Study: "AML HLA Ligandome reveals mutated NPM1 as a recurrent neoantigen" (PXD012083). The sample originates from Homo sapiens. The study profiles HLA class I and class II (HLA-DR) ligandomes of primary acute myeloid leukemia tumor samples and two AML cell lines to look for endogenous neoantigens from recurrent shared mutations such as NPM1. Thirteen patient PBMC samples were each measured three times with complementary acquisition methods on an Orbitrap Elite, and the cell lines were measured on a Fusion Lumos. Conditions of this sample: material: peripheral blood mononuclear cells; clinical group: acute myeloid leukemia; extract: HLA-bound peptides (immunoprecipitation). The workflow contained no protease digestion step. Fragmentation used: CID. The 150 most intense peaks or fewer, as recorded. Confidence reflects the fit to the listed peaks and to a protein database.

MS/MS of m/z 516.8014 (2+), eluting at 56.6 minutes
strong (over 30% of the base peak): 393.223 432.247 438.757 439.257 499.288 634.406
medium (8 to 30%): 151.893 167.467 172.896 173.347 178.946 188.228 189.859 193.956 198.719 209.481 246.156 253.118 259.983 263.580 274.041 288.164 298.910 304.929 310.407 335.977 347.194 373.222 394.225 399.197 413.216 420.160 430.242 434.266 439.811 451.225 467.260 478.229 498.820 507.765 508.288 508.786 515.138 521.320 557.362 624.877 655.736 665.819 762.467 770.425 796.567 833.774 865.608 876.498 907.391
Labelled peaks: 246.16 [y2 +AR], 393.22 [y3 +F], 521.32 [y4 +K], 634.41 [y5 +L], 762.47 [y6 +Q], 876.50 [y7 +N], 438.76 [y7++], 399.20 [b4], 373.22 [y6-NH3++], 430.24 [y7-NH3++], 770.43 [b7-NH3], 508.29 [p-NH3++], 394.23 [y3 iso1], 439.26 [y7++ iso1], 508.79 [p-NH3++ iso1]
Best candidate: GVNQLKFAR
Assignment confidence: confident
Next best: none found
Modified residues: none | Elemental formula: C46H77N15O12 | Bond coverage: 6 of 8 | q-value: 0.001 | Protein: Large ribosomal subunit protein eL15 (RPL15, P61313) | Location: 88-96 | Organism: Homo sapiens | Residues whose order the peaks leave open: G1-V2, A8-R9